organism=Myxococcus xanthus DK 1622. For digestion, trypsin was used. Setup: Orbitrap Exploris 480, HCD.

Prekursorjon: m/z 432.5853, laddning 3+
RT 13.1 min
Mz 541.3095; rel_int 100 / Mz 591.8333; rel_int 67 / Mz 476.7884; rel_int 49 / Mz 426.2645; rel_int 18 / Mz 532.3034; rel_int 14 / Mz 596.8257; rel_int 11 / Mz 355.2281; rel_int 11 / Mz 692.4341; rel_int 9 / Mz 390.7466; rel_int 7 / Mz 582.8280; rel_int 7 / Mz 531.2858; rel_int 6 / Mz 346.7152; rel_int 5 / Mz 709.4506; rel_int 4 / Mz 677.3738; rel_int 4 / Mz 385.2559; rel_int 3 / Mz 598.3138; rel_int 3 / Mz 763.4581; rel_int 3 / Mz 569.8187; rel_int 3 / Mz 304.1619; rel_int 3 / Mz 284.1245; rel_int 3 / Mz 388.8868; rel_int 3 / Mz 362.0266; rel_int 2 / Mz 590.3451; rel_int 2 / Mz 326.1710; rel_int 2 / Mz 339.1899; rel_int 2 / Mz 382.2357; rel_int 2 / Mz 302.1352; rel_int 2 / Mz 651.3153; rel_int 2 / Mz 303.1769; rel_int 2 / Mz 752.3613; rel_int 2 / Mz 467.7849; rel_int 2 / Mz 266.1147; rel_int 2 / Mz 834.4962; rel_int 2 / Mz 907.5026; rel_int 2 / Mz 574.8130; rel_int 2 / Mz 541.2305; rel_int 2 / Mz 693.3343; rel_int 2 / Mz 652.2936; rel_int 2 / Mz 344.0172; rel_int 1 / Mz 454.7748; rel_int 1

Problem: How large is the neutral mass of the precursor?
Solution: The m/z less the proton mass (1.00728), all multiplied by 3, is 1294.734 Da.

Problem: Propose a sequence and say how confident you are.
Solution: LTETAAPARPLR
Estimated confidence: 99%

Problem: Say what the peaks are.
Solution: 284.1245 (int(ETA-H2O)) | 302.1352 (int(ETA)) | 326.1710 (b3-H2O) | 346.7152 (y6-NH3++) | 355.2281 (y6++) | 382.2357 (y7-NH3++) | 385.2559 (y3) | 390.7466 (y7++) | 426.2645 (y8++) | 467.7849 (y9-H2O++) | 476.7884 (y9++) | 532.3034 (y10-H2O++) | 541.3095 (y10++) | 582.8280 (y11-H2O++) | 591.8333 (y11++) | 709.4506 (y6) | 763.4581 (y7-NH3) | 834.4962 (y8-NH3)

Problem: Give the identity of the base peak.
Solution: m/z 541.3095 is labelled y10++, which refers to the last 10 residues (ETAAPARPLR), charge 2+.